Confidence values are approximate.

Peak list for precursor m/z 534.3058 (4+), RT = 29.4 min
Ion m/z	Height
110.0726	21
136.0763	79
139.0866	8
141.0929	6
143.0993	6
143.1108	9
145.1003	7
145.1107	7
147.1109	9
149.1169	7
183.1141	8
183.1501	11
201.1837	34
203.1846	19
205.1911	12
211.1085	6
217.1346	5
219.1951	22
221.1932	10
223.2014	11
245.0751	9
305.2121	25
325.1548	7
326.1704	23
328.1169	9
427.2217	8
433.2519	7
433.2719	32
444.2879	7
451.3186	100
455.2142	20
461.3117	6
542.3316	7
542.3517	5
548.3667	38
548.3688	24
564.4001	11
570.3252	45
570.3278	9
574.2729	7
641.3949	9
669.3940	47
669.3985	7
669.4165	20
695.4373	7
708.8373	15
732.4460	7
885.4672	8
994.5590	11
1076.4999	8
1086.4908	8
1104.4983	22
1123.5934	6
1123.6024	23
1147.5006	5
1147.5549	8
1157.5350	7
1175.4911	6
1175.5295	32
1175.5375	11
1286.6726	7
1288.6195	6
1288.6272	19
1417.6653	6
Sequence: (itraq8)-QHVPLDEYVANLK(itraq8)
Match confidence: 0.99
Formula: C83[13C]14H156N24[15N]2O27
Monoisotopic mass: 2133.2044 Da
Error: -4.8 ppm
Cleavages seen: 8 of 12
Species: Felis catus
Measured neutral mass: 2133.194 Da
Order not shown by the fragments: P4-D6, V9-N11
Ions assigned: 451.32 = y1; 136.08 = imm(Y); 433.27 = b1; 305.21 = whole tag; 1123.60 = b7; 326.17 = internal PLD; 110.07 = imm(H); 455.21 = internal PLDE; 564.40 = y2; 994.56 = b6; 641.39 = a3; 570.33 = b2; 669.40 = b3; 1286.67 = b8; 732.45 = y4-NH3; 542.33 = a2

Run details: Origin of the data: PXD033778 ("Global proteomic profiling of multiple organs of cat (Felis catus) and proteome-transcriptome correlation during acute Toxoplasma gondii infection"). Taxon: Felis catus. Sample conditions: time: 7 days post-infection. Digestion was done with trypsin. The instrument was TripleTOF 5600.